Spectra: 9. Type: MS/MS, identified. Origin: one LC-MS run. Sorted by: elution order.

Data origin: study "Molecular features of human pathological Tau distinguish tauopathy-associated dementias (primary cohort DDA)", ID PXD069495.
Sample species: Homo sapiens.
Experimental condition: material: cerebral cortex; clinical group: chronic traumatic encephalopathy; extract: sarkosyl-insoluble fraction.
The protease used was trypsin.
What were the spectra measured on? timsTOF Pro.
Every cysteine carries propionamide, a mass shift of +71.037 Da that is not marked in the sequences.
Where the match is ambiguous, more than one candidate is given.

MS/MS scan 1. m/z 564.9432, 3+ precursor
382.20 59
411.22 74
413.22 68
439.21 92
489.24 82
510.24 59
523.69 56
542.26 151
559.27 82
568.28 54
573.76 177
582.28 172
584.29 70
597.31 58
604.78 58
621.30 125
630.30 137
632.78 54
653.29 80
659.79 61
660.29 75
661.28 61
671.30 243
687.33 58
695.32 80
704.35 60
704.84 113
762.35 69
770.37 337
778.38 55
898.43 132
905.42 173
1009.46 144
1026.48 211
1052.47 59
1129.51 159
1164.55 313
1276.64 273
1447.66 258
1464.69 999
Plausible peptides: {"EVGMLHQQVEEHEK": 0.99}
Annotation: 413.22 [y_3]; 542.26 [y_4]; 671.30 [y_5]; 770.37 [y_6]; 898.43 [y_7]; 1026.48 [y_8]; 582.28 [y_9(2+)]; 1276.64 [y_10]; 704.35 [y_11(2+)]; 1464.69 [y_12]; 653.29 [y_5-18]; 1009.46 [y_8-17]; 573.76 [y_9-17(2+)]; 630.30 [y_10-17(2+)]; 695.32 [y_11-18(2+)]; 1447.66 [y_12-17]; 905.42 [b_8-18]; 559.27 [p-17(3+)]; 439.21 [GMLH internal]

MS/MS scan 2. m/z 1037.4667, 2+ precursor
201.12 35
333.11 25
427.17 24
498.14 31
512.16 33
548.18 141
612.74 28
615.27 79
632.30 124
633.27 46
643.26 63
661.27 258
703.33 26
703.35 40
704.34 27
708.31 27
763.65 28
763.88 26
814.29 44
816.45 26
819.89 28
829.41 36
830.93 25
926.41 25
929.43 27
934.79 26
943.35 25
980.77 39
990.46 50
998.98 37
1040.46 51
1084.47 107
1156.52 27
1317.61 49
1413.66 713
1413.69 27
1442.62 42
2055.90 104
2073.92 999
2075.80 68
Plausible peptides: {"SEDSELPPQTASEAPSEGSR": 0.90}
Annotation: 632.30 [y_6]; 703.33 [y_7]; 990.46 [y_10]; 1413.66 [y_14]; 763.88 [y_15(2+)]; 929.43 [y_18(2+)]; 548.18 [b_5]; 661.27 [b_6]; 1084.47 [b_10]; 1442.62 [b_14]; 615.27 [y_6-17]; 819.89 [y_16-17(2+)]; 643.26 [b_6-18]; 633.27 [a_6]; 2073.92 [p]

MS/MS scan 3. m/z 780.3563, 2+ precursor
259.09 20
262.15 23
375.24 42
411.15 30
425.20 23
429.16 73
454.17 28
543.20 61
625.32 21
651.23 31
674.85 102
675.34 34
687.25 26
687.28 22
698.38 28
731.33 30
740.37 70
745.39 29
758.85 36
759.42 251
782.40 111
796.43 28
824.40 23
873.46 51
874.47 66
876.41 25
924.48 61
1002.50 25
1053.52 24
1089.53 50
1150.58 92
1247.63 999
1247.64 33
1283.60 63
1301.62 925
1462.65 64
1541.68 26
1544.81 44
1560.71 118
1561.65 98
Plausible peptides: {"EEPDSENPCLISR": 0.99}
Annotation: 262.15 [y_2]; 375.24 [y_3]; 759.42 [y_6]; 873.46 [y_7]; 1002.50 [y_8]; 1089.53 [y_9]; 1301.62 [y_11]; 259.09 [b_2]; 687.25 [b_6]; 1283.60 [y_11-18]; 429.16 [EPDS internal]; 543.20 [PDSEN internal]

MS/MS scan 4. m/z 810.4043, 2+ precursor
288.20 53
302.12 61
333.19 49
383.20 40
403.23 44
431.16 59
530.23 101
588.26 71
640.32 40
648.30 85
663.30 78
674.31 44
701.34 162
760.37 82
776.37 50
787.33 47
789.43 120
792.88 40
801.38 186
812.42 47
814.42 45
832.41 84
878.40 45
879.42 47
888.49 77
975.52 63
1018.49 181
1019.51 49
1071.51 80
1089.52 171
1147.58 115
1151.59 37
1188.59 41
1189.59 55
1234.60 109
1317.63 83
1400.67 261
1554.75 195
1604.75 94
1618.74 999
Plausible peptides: {"VGASASDGSVCVLDLR": 0.99}
Annotation: 288.20 [y_2]; 403.23 [y_3]; 789.43 [y_6]; 888.49 [y_7]; 975.52 [y_8]; 1147.58 [y_10]; 1234.60 [y_11]; 588.26 [b_7]

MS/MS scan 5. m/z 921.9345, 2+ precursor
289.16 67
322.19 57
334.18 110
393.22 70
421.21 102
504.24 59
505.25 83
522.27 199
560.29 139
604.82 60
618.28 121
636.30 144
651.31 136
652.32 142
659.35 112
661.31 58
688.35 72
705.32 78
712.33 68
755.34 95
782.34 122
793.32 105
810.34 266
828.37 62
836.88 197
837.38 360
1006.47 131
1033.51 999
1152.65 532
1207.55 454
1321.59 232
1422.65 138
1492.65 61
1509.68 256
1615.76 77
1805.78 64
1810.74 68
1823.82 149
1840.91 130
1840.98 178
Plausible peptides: {"AVYSTNCPVWEEAFR": 0.99}
Annotation: 393.22 [y_3]; 522.27 [y_4]; 651.31 [y_5]; 837.38 [y_6]; 1033.51 [y_8]; 1207.55 [y_9]; 661.31 [y_10(2+)]; 1422.65 [y_11]; 1509.68 [y_12]; 755.34 [y_12(2+)]; 836.88 [y_13(2+)]; 334.18 [b_3]; 421.21 [b_4]; 636.30 [b_6]; 810.34 [b_7]; 1006.47 [b_9]; 1321.59 [b_11]; 1492.65 [y_12-17]; 504.24 [b_5-18]; 618.28 [b_6-18]; 793.32 [b_7-17]; 782.34 [a_7]; 712.33 [PVWEEA internal]

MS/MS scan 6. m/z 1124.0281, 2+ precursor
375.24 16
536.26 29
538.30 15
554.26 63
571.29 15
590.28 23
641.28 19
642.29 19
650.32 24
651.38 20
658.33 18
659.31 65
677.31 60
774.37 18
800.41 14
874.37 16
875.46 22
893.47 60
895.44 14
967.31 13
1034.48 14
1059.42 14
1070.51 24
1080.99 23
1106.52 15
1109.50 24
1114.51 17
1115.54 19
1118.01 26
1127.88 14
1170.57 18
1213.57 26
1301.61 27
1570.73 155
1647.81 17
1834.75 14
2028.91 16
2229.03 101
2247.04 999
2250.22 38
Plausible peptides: {"SIGSSGTSPPYCCVDLYSLR": 0.90}
Annotation: 375.24 [y_3]; 538.30 [y_4]; 651.38 [y_5]; 1213.57 [y_9]; 1570.73 [y_12]; 590.28 [b_7]; 677.31 [b_8]; 774.37 [b_9]; 1034.48 [b_11]; 2028.91 [y_18-18]; 659.31 [b_8-18]; 2247.04 [p]

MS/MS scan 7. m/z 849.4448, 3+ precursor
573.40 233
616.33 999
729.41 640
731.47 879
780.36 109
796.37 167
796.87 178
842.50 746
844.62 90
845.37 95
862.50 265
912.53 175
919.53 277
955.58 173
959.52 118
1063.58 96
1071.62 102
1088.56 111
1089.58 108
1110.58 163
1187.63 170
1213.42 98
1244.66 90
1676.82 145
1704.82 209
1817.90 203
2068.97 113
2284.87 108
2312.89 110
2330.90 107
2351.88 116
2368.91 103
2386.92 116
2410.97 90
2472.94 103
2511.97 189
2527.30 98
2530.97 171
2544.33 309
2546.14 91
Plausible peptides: {"AKPYEGSILEVDCDILIPAATEK": 0.90}
Annotation: 616.33 [y_6]; 729.41 [y_7]; 842.50 [y_8]; 955.58 [y_9]; 1244.66 [y_11]; 959.52 [b_9]; 1088.56 [b_10]; 1187.63 [b_11]; 796.37 [b_14(2+)]; 1704.82 [b_15]; 1817.90 [b_16]; 1676.82 [a_15]; 796.87 [b_14(2+) 13C]

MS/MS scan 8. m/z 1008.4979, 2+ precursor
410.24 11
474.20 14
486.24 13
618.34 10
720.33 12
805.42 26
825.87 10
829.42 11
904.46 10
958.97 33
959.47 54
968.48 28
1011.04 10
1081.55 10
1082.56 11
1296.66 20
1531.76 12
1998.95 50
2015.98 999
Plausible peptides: {"VPTGMSFTNIYSTLSGQGR": 0.90}
Annotation: 805.42 [y_8]; 968.48 [y_9]; 1081.55 [y_10]; 1296.66 [y_12]; 958.97 [y_18(2+)]; 486.24 [b_5]; 720.33 [b_7]; 2015.98 [p]; 959.47 [y_18(2+) 13C]; 1082.56 [y_10 13C]

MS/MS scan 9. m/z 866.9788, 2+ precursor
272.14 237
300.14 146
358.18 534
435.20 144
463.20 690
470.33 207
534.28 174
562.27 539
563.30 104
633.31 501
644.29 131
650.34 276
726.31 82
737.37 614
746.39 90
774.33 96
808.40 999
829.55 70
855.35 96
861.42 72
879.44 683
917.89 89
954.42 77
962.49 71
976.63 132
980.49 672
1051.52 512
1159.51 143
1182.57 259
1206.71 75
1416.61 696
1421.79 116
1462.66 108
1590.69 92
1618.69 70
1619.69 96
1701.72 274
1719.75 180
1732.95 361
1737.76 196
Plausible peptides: {"DPVGGTTEFLFVPLIK": 0.90}
Annotation: 470.33 [y_4]; 829.55 [y_7]; 976.63 [y_8]; 1206.71 [y_10]; 1421.79 [y_13]; 1732.95 [p]